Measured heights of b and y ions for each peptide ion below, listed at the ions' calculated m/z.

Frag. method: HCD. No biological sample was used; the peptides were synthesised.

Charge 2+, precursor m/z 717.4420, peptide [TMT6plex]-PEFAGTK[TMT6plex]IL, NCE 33
456.266[540] <b(2)>
595.353[850] <b(7)(2+)>
602.444[100] <y(3)>
603.334[320] <b(3)>
651.895[1000] <b(8)(2+)>
674.371[280] <b(4)>
703.492[90] <y(4)>
731.393[80] <b(5)>
760.513[310] <y(5)>
831.550[270] <y(6)>
978.619[260] <y(7)>
1107.661[50] <y(8)>

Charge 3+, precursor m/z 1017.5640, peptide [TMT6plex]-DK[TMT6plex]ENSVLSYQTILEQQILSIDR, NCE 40
175.119[650] <y(1)>
202.119[20] <y(3)(2+)>
290.146[80] <y(2)>
345.197[190] <b(1)>
351.731[20] <b(2)(2+)>
403.230[60] <y(3)>
416.252[130] <b(3)(2+)>
473.274[300] <b(4)(2+)>
490.262[240] <y(4)>
516.790[1000] <b(5)(2+)>
566.324[890] <b(6)(2+)>
603.346[230] <y(5)>
622.866[800] <b(7)(2+)>
666.382[650] <b(8)(2+)>
702.455[40] <b(2)>
716.430[180] <y(6)>
747.914[130] <b(9)(2+)>
811.943[260] <b(10)(2+)>
831.498[90] <b(3)>
844.489[170] <y(7)>
862.467[120] <b(11)(2+)>
919.009[20] <b(12)(2+)>
945.541[130] <b(4)>
972.547[280] <y(8)>
1032.573[200] <b(5)>
1040.072[10] <b(14)(2+)>
1101.590[340] <y(9)>
1131.641[210] <b(6)>
1214.674[440] <y(10)>
1244.725[160] <b(7)>
1327.758[170] <y(11)>
1331.757[100] <b(8)>
1353.747[10] <y(21)(2+)>
1428.806[200] <y(12)>
1494.820[40] <b(9)>
1556.864[80] <y(13)>
1622.879[20] <b(10)>
1719.928[40] <y(14)>
1806.960[70] <y(15)>
1920.044[20] <y(16)>

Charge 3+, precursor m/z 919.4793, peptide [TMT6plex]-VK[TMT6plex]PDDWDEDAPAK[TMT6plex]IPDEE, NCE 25
148.060[20] <y(1)>
277.103[30] <y(2)>
329.239[50] <b(1)>
343.752[100] <b(2)(2+)>
449.792[460] <b(4)(2+)>
489.183[340] <y(4)>
507.305[810] <b(5)(2+)>
564.311[330] <y(8)(2+)>
599.829[40] <y(9)(2+)>
600.345[90] <b(6)(2+)>
602.267[80] <y(5)>
657.343[20] <y(10)(2+)>
657.858[530] <b(7)(2+)>
686.497[40] <b(2)>
722.380[210] <b(8)(2+)>
779.378[110] <y(12)(2+)>
779.893[1000] <b(9)(2+)>
815.412[730] <b(10)(2+)>
863.938[30] <b(11)(2+)>
899.457[70] <b(12)(2+)>
959.525[40] <y(6)>
1013.603[40] <b(5)>
1030.562[50] <y(7)>
1078.086[110] <b(13)(2+)>
1127.615[270] <y(8)>
1134.628[250] <b(14)(2+)>
1198.652[150] <y(9)>
1214.600[40] <y(17)(2+)>
1629.816[30] <b(10)>

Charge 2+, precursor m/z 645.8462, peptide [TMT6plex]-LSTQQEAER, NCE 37
175.119[1000] <y(1)>
343.254[260] <b(1)>
375.199[280] <y(3)>
430.286[200] <b(2)>
504.241[70] <y(4)>
531.334[130] <b(3)>
659.393[350] <b(4)>
787.451[240] <b(5)>
861.406[160] <y(7)>
916.494[310] <b(6)>
948.438[580] <y(8)>
987.531[180] <b(7)>
1116.573[320] <b(8)>

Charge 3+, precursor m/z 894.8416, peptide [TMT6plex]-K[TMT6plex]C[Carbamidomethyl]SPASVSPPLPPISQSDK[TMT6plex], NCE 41
294.218[31] <b(1)(2+)>
376.276[876] <y(1)>
417.749[186] <b(3)(2+)>
466.275[31] <b(4)(2+)>
491.303[155] <y(2)>
501.794[474] <b(5)(2+)>
502.285[392] <y(7)(2+)>
545.310[1000] <b(6)(2+)>
550.811[742] <y(8)(2+)>
578.335[412] <y(3)>
587.428[268] <b(1)>
594.844[309] <b(7)(2+)>
638.360[608] <b(8)(2+)>
655.880[41] <y(10)(2+)>
686.887[82] <b(9)(2+)>
704.406[72] <y(11)(2+)>
706.393[165] <y(4)>
747.459[113] <b(2)>
793.425[649] <y(5)>
834.491[237] <b(3)>
906.509[124] <y(6)>
1002.581[134] <b(5)>
1003.562[402] <y(7)>
1089.613[258] <b(6)>
1100.615[598] <y(8)>
1188.681[155] <b(7)>
1213.699[41] <y(9)>
1275.713[134] <b(8)>

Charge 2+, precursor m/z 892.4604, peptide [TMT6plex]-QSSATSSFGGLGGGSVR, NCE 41
175.119[1000] <y(1)>
274.187[150] <y(2)>
358.229[870] <b(1)>
361.219[60] <y(3)>
418.241[90] <y(4)>
445.261[380] <b(2)>
475.262[110] <y(5)>
532.284[630] <y(6)>
603.330[400] <b(4)>
645.368[70] <y(7)>
702.389[110] <y(8)>
704.378[290] <b(5)>
759.411[240] <y(9)>
791.410[200] <b(6)>
878.442[260] <b(7)>
906.479[150] <y(10)>
993.511[150] <y(11)>
1025.510[70] <b(8)>
1080.543[200] <y(12)>
1082.532[110] <b(9)>
1139.553[260] <b(10)>
1181.591[140] <y(13)>
1252.628[150] <y(14)>
1309.659[40] <b(12)>
1339.660[140] <y(15)>
1366.680[20] <b(13)>
1423.702[20] <b(14)>
1426.692[240] <y(16)>

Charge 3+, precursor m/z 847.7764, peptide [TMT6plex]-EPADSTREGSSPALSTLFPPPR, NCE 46
175.119[384] <y(1)>
233.642[20] <y(4)(2+)>
272.172[242] <y(2)>
359.213[1000] <b(1)>
369.224[394] <y(3)>
456.266[81] <b(2)>
466.277[919] <y(4)>
493.759[30] <b(7)(2+)>
527.303[141] <b(3)>
558.280[10] <b(8)(2+)>
586.791[20] <b(9)(2+)>
613.346[141] <y(5)>
630.307[30] <b(10)(2+)>
642.330[495] <b(4)>
673.823[172] <b(11)(2+)>
722.349[40] <b(12)(2+)>
726.430[61] <y(6)>
729.362[111] <b(5)>
757.868[263] <b(13)(2+)>
814.410[61] <b(14)(2+)>
827.477[51] <y(7)>
830.409[40] <b(6)>
857.926[61] <b(15)(2+)>
908.450[40] <b(16)(2+)>
914.509[101] <y(8)>
950.500[40] <y(18)(2+)>
986.510[20] <b(7)>
1027.594[51] <y(9)>
1092.058[20] <y(21)(2+)>
1098.631[30] <y(10)>
1195.683[81] <y(11)>
1282.715[20] <y(12)>
1426.769[20] <y(14)>

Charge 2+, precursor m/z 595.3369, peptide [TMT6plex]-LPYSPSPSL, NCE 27
132.102[10] <y(1)>
219.134[60] <y(2)>
316.187[1000] <y(3)>
343.254[130] <b(1)>
403.219[30] <y(4)>
500.271[130] <y(5)>
587.304[30] <y(6)>
603.370[100] <b(3)>
690.402[480] <b(4)>
874.487[1000] <b(6)>
1058.572[30] <b(8)>

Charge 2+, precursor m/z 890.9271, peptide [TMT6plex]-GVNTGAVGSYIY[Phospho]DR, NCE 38
175.119[1000] <y(1)>
287.192[490] <b(1)>
290.146[100] <y(2)>
386.260[340] <b(2)>
500.303[340] <b(3)>
533.176[140] <y(3)>
601.351[150] <b(4)>
646.260[80] <y(4)>
658.372[230] <b(5)>
729.409[470] <b(6)>
809.323[60] <y(5)>
828.478[260] <b(7)>
885.499[120] <b(8)>
896.355[90] <y(6)>
953.376[180] <y(7)>
972.531[170] <b(9)>
1052.445[70] <y(8)>
1123.482[40] <y(9)>
1135.594[110] <b(10)>
1180.503[100] <y(10)>
1248.679[30] <b(11)>
1281.551[60] <y(11)>
1395.594[50] <y(12)>
1606.735[110] <b(13)>